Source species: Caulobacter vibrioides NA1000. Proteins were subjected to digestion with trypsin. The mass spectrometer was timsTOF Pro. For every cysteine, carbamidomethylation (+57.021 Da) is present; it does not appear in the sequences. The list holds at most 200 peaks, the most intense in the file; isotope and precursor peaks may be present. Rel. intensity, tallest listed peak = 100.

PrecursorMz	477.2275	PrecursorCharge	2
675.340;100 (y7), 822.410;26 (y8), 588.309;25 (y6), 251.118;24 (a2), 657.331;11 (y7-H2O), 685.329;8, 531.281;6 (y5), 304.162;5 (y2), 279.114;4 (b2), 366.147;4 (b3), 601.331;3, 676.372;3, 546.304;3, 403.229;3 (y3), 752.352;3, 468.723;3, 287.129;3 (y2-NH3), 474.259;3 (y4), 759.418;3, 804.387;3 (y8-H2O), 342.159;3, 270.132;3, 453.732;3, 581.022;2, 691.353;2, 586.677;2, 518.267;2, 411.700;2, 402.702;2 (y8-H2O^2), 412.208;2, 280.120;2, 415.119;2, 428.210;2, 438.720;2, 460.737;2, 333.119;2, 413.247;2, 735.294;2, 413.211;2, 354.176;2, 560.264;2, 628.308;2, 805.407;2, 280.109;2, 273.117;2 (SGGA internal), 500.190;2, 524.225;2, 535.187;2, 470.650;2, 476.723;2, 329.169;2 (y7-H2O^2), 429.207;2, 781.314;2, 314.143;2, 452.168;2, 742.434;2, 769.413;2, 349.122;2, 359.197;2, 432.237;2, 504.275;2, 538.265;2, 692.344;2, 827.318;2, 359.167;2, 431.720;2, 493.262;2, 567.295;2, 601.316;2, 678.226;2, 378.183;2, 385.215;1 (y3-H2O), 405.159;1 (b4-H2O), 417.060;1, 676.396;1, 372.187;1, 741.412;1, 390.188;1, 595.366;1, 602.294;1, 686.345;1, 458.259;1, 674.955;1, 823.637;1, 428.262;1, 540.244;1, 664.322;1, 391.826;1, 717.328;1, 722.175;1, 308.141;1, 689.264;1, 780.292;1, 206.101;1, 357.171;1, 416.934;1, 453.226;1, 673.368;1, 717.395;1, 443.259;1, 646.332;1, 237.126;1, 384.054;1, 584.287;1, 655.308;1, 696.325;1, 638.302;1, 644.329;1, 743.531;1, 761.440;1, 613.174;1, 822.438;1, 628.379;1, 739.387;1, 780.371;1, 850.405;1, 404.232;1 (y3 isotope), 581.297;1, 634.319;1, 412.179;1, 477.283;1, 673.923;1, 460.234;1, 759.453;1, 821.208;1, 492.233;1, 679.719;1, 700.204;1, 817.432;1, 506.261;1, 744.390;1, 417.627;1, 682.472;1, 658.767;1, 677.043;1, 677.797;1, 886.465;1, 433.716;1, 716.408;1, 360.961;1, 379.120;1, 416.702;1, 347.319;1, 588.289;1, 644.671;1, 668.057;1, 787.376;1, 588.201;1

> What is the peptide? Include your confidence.
MFSGGAVER, 99%

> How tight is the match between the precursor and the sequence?
The m/z should be 477.2291 in theory, so the error is -3.4 ppm.

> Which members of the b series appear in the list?
b2 and b3.

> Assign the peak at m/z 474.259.
Ion y4 is the peak at m/z 474.259: the last 4 residues (AVER), charge 1+.

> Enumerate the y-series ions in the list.
y2, y3, y4, y5, y6, y7 and y8.